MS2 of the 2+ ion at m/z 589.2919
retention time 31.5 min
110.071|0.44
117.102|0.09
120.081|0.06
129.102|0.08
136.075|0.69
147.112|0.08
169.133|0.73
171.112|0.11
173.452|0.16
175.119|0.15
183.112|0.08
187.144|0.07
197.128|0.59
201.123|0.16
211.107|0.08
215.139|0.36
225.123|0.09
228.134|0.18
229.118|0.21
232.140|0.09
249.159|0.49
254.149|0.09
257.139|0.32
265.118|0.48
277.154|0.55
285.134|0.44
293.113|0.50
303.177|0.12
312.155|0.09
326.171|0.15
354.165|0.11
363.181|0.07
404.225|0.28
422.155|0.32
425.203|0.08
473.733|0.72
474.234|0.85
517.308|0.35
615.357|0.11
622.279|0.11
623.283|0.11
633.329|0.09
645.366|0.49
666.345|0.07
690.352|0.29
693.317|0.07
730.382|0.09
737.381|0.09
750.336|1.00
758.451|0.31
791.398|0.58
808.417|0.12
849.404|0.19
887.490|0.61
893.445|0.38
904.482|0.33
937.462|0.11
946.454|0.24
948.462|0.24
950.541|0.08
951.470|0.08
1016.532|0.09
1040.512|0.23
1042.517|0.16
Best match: HFYDALQGAR
P(correct): 0.99
Modifications: none | Formula: C53H76N16O15 | Theoretical neutral mass: 1176.5676 Da | Precursor error: +1.4 ppm | Explained intensity: 18% | Cleavages seen: 6 of 9 | Species: Escherichia coli | Measured neutral mass: 1176.569 Da | Order not shown by the fragments: A5-Q7, G8-A9
Peaks accounted for:
  110.071 imm. H
  120.081 imm. F
  136.075 imm. Y
  175.119 y_1
  257.139 a_2
  285.134 b_2
  303.177 y_3
  615.357 y_6
  730.382 y_7
  893.445 y_8
  1040.512 y_9
Probable co-eluting peptide: IDPVGAC(+57.02)VGMR/2 at m/z 587.79, with b_2 229.118, b_3 326.171, y_3 363.181, y_5 622.279, y_6 693.317, y_7 750.336, y_8 849.404, y_9 946.454

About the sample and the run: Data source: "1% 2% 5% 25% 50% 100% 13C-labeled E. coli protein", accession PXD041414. Material from Escherichia coli was analysed. The digest was prepared with trypsin. Instrument = Orbitrap Fusion; fragmentation = HCD.